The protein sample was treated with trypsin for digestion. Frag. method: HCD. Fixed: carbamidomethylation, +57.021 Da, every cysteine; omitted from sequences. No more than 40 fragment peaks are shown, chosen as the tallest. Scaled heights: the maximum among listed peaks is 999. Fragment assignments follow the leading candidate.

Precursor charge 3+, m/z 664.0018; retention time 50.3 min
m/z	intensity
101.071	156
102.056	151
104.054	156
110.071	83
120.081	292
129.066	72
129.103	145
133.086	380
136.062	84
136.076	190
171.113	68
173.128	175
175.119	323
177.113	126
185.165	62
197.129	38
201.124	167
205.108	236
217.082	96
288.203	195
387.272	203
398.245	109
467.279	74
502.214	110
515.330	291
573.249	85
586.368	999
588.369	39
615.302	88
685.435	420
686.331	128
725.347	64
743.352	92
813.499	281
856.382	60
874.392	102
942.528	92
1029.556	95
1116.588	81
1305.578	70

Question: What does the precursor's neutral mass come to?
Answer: 1988.984 Da, i.e. (m/z − 1.00728) × 3.

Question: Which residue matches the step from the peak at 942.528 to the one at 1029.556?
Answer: The peaks are 87.028 apart, matching serine (S) with residue mass 87.032.

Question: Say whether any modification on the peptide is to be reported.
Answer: No.

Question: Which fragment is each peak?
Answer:
175.119 → y(1) +R
288.203 → y(2) +L
387.272 → y(3) +V
515.330 → y(4) +Q
586.368 → y(5) +A
685.435 → y(6) +V
813.499 → y(7) +Q
942.528 → y(8) +E
1029.556 → y(9) +S
1116.588 → y(10) +S
171.113 → b(2) +IG
502.214 → b(5) +DTD
615.302 → b(6) +L
686.331 → b(7) +A
743.352 → b(8) +G
874.392 → b(9) +M
1305.578 → b(13)
725.347 → b(8)-H2O
856.382 → b(9)-H2O
129.066 → int(AG)
217.082 → int(DT)
101.071 → immonium Q
102.056 → immonium E
104.054 → immonium M

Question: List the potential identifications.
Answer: IGDTDLAGMSSEQVAQVLR
Certainty: 99%

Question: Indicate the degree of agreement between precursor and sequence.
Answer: m/z calculated: 664.0018. Resulting error: -0.1 ppm.

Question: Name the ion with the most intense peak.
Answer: m/z 586.368 is y(5): the last 5 residues (AQVLR), charge 1+.

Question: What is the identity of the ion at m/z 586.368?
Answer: m/z: 586.368 | Ion: y(5) | Description: the last 5 residues (AQVLR), charge 1+